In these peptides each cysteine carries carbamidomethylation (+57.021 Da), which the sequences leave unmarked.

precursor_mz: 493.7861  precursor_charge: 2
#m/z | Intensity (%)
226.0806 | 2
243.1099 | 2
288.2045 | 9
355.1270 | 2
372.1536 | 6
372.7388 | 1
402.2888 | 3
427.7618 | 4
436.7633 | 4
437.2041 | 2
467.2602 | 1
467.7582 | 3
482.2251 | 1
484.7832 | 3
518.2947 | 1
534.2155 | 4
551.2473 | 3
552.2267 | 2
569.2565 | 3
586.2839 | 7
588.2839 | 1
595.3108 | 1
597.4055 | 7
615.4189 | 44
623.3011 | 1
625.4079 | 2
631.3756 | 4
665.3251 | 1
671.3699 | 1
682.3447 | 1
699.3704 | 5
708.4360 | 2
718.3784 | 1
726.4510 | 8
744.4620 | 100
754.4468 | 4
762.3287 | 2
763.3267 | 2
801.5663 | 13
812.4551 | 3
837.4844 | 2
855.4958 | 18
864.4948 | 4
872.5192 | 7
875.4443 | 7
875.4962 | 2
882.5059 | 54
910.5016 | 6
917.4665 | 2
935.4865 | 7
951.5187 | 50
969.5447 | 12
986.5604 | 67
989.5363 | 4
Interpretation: NQEK[hydroxyisobutyryl]ILR
How sure: strong
Modifications: hydroxyisobutyrylation on K4
Monoisotopic mass: 985.5556 Da
Mass error: +2.0 ppm
Order taken from the database: none
Fragment ions:
226.08: b2-NH3
243.11: b2
288.20: y2
355.13: b3-NH3
372.15: b3
372.74: y5^2
427.76: y6-H2O^2
436.76: y6^2
484.78: parent-H2O^2
569.26: b4-NH3
586.28: b4
615.42: y4
682.34: b5-NH3
699.37: b5
726.45: y5-H2O
744.46: y5
812.46: b6
855.50: y6-NH3
872.52: y6

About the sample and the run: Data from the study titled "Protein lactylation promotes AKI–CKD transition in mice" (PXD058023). This sample is of Mus musculus origin. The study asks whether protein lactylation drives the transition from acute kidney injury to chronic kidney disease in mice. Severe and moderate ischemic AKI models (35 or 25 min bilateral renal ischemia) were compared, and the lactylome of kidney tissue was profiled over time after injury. The digesting enzyme was trypsin. The instrument was timsTOF Pro. Charge deconvolution was applied to those fragments whose charge was readable.